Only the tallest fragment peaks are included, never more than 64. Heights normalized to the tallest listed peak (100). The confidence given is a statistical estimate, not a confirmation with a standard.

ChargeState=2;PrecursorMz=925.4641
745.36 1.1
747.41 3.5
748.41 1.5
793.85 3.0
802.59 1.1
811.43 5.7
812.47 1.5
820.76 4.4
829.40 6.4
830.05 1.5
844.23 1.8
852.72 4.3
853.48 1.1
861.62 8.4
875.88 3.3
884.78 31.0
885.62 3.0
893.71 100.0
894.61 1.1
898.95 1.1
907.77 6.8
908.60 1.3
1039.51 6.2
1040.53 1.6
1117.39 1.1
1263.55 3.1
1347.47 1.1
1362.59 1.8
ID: VM(+15.99)QLVSDFFGGKELNK with a sodium ion in place of a proton (+21.982 Da); the site is not settled
Match probability: 40%
Alternative assignments: other (prob. 60%)
Precursor neutral mass: 1848.914 Da
What each peak is:
745.36 1.1 <y7>
747.41 3.5 <none>
748.41 1.5 <none>
793.85 3.0 <none>
802.59 1.1 <none>
811.43 5.7 <b7>
812.47 1.5 <b7 iso1>
820.76 4.4 <none>
829.40 6.4 <none>
830.05 1.5 <none>
844.23 1.8 <none>
852.72 4.3 <none>
853.48 1.1 <none>
861.62 8.4 <none>
875.88 3.3 <y15 2+>
884.78 31.0 <none>
885.62 3.0 <none>
893.71 100.0 <none>
894.61 1.1 <none>
898.95 1.1 <none>
907.77 6.8 <none>
908.60 1.3 <none>
1039.51 6.2 <y9>
1040.53 1.6 <y9 iso1>
1117.39 1.1 <none>
1263.55 3.1 <y11>
1347.47 1.1 <none>
1362.59 1.8 <none>

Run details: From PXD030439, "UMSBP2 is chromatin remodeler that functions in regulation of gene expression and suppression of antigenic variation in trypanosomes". This sample is of Trypanosoma brucei origin. Experimental condition: material: cell lysate; treatment: affinity pull-down with TbUMSBP2 bait; extract: high-salt eluate, SDS-PAGE gel band, tryptic digest. The proteins had been digested by trypsin. Peptides were fragmented with CID and the spectra were recorded on LTQ Orbitrap. Fragments were measured at unit resolution, so match them within 0.5 m/z.